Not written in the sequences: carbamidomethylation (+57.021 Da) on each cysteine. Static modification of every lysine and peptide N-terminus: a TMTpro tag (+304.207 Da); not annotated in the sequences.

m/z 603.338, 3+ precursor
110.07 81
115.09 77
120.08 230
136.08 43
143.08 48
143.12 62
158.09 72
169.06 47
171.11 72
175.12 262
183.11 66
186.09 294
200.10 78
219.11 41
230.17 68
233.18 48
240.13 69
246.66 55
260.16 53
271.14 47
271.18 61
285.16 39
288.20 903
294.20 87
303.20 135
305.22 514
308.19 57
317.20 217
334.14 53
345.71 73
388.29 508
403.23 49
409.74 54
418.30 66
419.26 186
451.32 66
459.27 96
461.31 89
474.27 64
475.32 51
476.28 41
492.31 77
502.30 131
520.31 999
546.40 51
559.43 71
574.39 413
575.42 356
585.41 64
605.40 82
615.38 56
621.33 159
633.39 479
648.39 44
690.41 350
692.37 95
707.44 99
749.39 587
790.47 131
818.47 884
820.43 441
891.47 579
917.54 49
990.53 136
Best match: NTIGQVAAGAFADLR
Confidence: 99%
Other possibilities: none found
Mods: only the fixed ones; Theoretical neutral mass: 1806.9913 Da; Cleavages seen: 14 of 14; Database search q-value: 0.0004; Protein: Leucine-rich repeat and fibronectin type III domain-containing protein 1 (LRFN1, Q9P244); Protein positions: 99-113; Protein's organism: Homo sapiens
Annotated peaks:
520.31 → b2
288.20 → y2
818.47 → b5
749.39 → y7
891.47 → y9
305.22 → intact tag
633.39 → b3
820.43 → y8
690.41 → b4
186.09 → internal-GQ
175.12 → y1
120.08 → immonium F
419.26 → b1
621.33 → y5
990.53 → y10
502.30 → b2-H2O
790.47 → a5
692.37 → y6
605.40 → a3
200.10 → internal-AAG
115.09 → internal-AA-CO
492.31 → a2
171.11 → internal-IG
158.09 → y1-NH3
474.27 → y4
143.12 → internal-IG-CO
271.18 → y2-NH3
615.38 → b3-H2O
334.14 → internal-FAD
403.23 → y3
917.54 → b6
143.08 → internal-AA
271.14 → internal-AAGA
219.11 → internal-AF
285.16 → internal-GQV

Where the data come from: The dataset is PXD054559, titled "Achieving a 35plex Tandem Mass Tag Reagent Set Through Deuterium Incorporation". Sample origin: Homo sapiens. Experimental condition: material: cells. Proteolysis was carried out with trypsin. Precursor fragmentation: HCD.